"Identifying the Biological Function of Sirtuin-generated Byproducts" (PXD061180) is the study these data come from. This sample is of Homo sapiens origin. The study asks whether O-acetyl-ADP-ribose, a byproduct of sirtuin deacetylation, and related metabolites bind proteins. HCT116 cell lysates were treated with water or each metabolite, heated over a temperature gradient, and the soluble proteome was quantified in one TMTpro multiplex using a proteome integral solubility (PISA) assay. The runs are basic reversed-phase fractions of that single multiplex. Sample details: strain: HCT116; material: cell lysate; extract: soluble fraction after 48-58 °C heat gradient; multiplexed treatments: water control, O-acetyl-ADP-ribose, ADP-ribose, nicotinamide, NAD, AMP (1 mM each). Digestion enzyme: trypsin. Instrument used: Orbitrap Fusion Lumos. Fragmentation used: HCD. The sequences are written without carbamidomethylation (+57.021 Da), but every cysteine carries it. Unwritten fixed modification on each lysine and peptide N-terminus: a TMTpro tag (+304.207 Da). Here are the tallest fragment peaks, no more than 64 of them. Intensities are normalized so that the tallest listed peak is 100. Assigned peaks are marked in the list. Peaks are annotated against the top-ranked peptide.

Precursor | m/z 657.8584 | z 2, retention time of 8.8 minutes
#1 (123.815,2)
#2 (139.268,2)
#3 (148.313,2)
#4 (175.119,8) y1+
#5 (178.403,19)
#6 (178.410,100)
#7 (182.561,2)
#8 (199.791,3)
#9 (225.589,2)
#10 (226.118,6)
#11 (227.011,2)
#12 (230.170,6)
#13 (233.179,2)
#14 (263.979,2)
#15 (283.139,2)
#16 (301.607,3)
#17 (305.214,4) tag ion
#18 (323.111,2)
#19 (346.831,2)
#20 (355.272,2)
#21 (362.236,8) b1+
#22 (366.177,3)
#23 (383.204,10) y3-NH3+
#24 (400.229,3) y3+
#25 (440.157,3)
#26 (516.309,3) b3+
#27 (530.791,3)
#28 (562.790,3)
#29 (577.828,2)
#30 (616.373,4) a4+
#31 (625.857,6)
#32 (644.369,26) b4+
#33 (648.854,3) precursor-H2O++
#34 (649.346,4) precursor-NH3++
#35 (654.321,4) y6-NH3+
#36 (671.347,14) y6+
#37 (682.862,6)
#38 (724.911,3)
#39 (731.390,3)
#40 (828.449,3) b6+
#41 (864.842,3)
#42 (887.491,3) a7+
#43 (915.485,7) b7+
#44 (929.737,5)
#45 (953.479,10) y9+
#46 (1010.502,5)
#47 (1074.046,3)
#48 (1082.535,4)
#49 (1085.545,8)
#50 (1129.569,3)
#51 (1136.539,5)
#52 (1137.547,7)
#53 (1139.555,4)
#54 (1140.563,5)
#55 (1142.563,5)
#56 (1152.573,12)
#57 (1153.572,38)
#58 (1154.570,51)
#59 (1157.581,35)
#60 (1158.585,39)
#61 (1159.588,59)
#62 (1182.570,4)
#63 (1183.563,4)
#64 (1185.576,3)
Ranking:
  GPGQPSSPQR: 0.98
Modifications: only the fixed ones | Precursor mass error: +0.8 ppm | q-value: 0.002 | Residues whose order the peaks leave open: P2-G3, P5-S6, P8-Q9